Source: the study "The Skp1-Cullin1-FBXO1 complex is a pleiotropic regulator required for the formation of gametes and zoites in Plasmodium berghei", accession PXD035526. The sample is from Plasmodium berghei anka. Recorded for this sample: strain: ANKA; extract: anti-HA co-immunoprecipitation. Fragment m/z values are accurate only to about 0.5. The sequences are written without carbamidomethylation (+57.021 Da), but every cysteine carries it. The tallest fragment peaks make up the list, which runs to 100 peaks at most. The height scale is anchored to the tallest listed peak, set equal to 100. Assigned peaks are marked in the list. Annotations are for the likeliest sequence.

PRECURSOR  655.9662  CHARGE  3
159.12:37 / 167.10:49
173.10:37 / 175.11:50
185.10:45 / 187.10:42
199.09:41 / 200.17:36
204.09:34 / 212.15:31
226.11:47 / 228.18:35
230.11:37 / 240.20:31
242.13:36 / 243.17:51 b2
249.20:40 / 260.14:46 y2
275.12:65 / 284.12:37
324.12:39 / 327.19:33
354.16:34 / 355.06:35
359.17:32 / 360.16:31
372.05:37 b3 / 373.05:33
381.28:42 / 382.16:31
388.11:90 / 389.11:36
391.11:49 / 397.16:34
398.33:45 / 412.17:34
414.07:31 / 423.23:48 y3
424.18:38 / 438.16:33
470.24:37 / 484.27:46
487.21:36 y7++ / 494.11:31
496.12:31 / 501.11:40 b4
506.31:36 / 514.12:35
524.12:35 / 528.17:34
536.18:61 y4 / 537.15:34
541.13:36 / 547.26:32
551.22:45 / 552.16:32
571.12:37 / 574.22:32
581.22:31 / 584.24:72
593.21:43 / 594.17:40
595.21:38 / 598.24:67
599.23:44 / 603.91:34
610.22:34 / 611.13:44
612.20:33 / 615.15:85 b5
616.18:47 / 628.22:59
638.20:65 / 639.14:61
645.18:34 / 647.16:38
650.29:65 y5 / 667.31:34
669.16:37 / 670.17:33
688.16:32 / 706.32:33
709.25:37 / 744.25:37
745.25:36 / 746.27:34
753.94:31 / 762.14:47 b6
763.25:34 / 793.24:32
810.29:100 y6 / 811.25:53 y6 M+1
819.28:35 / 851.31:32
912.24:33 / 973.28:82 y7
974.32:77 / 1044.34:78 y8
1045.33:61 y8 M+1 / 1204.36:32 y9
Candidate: NKEENFCAYCNLYIK, 0.99
Mods: only the fixed ones
Calculated mass: 1964.8761 Da
Share of listed intensity explained: 22%
Cleavages seen: 12 of 14
Precursor neutral mass: 1964.877 Da
Stretches of unproven order: N1-K2, I14-K15